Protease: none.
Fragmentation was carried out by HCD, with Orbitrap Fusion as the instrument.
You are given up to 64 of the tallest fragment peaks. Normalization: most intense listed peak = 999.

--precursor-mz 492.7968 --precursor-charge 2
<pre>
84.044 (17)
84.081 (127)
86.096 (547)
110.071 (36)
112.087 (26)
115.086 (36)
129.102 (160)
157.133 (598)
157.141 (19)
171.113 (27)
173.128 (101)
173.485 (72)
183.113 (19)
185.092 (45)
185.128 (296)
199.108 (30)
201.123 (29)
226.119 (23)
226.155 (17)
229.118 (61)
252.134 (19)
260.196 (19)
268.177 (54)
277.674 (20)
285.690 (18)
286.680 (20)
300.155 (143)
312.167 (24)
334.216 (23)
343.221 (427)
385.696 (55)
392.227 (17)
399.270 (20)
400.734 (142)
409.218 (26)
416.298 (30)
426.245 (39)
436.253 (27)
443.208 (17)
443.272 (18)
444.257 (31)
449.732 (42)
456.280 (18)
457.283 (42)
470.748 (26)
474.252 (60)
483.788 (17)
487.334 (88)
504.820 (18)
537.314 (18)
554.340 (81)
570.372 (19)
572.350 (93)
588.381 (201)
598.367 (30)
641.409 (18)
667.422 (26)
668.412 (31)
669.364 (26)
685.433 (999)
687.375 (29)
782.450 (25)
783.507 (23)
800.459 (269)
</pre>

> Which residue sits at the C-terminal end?
L/I = leucine or isoleucine.

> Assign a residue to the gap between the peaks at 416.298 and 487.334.
Delta = 71.036; match: alanine (A) (residue mass 71.037).

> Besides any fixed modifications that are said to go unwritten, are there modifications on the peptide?
No, there is none to report.

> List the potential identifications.
ALDPTARKI
Probability: 99%

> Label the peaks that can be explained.
685.433 is y6; 157.133 is a2; 86.096 is immonium L/I; 343.221 is y6++; 185.128 is b2; 800.459 is y7; 588.381 is y5; 300.155 is b3; 400.734 is y7++; 84.081 is immonium K-NH3; 487.334 is y4; 554.340 is internal PTARK; 229.118 is internal LD; 426.245 is internal PTAR; 668.412 is y6-NH3; 416.298 is y3; 199.108 is internal PT; 201.123 is internal LD-CO; 171.113 is internal PT-CO; 112.087 is immonium R-NH3; 667.422 is y6-H2O; 782.450 is y7-H2O; 334.216 is y6-H2O++; 399.270 is y3-NH3; 260.196 is y2; 570.372 is y5-H2O; 285.690 is y5-H2O++; 483.788 is precursor-H2O++

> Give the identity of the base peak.
m/z 685.433 is due to y6, that is, the last 6 residues (PTARKI), charge 1+.

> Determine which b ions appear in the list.
b2 and b3.